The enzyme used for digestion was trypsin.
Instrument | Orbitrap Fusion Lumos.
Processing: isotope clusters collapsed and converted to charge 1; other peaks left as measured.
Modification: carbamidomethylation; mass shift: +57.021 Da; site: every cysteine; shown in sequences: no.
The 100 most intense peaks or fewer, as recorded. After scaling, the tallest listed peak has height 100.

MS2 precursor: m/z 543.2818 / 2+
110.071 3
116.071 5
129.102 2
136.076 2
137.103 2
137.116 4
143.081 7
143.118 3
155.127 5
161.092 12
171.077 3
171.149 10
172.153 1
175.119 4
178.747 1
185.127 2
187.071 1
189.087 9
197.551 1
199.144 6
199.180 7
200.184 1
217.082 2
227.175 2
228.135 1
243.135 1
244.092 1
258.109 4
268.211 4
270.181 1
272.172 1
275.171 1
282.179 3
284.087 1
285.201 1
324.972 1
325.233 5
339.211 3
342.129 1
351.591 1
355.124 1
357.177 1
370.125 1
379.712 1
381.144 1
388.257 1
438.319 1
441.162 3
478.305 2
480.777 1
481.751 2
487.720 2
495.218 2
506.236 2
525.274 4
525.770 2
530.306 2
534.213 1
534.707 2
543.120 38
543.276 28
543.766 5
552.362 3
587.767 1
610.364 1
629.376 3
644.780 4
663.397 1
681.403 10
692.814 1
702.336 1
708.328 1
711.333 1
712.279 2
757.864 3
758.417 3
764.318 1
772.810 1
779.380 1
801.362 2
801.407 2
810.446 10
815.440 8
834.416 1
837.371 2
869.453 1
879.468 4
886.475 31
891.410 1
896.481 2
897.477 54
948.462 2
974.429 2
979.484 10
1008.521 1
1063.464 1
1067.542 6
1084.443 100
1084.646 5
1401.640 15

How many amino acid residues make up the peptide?
It has 10 residues.

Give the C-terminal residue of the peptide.
The residue is lysine (K).

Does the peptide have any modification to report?
Yes: a heavy SILAC label on K10.

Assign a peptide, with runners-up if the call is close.
STSEENIGIK[Label:13C(6)15N(2)]
Chance of being right: 99%

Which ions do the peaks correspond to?
mz,ion
137.116,y1-H2O
155.127,y1
161.092,a2
171.077,b2-H2O
189.087,b2
258.109,b3-H2O
268.211,y2
325.233,y3
357.177,ENI internal
438.319,y4
552.362,y5
663.397,y6-H2O
681.403,y6
810.446,y7
879.468,y8-H2O
897.477,y8

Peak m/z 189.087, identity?
At m/z 189.087: b2, corresponding to the first 2 residues (ST), charge 1+.

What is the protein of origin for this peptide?
Glomulin (GLMN, Q92990), residues 585 to 594.